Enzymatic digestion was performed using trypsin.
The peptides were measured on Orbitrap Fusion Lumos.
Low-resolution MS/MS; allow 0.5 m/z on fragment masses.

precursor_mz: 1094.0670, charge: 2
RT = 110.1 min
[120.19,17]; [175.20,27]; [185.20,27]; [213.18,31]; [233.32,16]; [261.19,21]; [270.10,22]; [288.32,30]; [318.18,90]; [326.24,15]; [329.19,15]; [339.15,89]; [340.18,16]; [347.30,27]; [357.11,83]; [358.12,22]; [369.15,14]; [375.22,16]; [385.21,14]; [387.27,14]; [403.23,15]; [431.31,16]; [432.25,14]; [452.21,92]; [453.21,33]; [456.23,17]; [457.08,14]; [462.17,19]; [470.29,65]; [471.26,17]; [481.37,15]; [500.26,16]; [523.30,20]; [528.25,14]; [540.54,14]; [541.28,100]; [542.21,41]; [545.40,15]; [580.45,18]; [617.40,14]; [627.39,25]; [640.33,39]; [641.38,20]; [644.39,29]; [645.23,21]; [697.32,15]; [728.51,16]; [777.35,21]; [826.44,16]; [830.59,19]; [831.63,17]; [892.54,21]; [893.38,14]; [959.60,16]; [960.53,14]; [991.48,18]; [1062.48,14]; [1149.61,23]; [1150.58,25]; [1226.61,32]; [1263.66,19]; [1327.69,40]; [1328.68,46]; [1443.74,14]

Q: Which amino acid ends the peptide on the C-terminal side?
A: Arginine (R).

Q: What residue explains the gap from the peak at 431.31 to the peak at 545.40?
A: Delta = 114.09; match: asparagine (N) (residue mass 114.04).

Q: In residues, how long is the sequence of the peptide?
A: It contains 20 residues.

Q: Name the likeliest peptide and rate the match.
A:
* GLM[+15.9949]LNVTDPASIESVLENIR [0.99]

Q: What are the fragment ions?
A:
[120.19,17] ?; [175.20,27] y1; [185.20,27] ?; [213.18,31] ?; [233.32,16] ?; [261.19,21] ?; [270.10,22] ?; [288.32,30] y2; [318.18,90] b3; [326.24,15] ?; [329.19,15] ?; [339.15,89] ?; [340.18,16] ?; [347.30,27] ?; [357.11,83] ?; [358.12,22] ?; [369.15,14] ?; [375.22,16] ?; [385.21,14] y3-NH3; [387.27,14] ?; [403.23,15] a4; [431.31,16] b4; [432.25,14] ?; [452.21,92] ?; [453.21,33] ?; [456.23,17] ?; [457.08,14] ?; [462.17,19] ?; [470.29,65] ?; [471.26,17] ?; [481.37,15] ?; [500.26,16] ?; [523.30,20] ?; [528.25,14] b5-NH3; [540.54,14] ?; [541.28,100] ?; [542.21,41] ?; [545.40,15] b5; [580.45,18] y10(2+); [617.40,14] ?; [627.39,25] b6-NH3 or y5-NH3; [640.33,39] ?; [641.38,20] ?; [644.39,29] b6 or y5; [645.23,21] ?; [697.32,15] ?; [728.51,16] b7-NH3; [777.35,21] ?; [826.44,16] ?; [830.59,19] y7; [831.63,17] ?; [892.54,21] ?; [893.38,14] ?; [959.60,16] y8; [960.53,14] ?; [991.48,18] ?; [1062.48,14] ?; [1149.61,23] ?; [1150.58,25] ?; [1226.61,32] ?; [1263.66,19] ?; [1327.69,40] y12; [1328.68,46] ?; [1443.74,14] ?

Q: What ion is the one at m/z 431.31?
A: m/z 431.31 = b4; the first 4 residues (GLML), charge 1+.

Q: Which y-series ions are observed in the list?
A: y1, y2, y7, y8, y10 and y12.

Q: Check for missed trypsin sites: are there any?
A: No missed cleavages.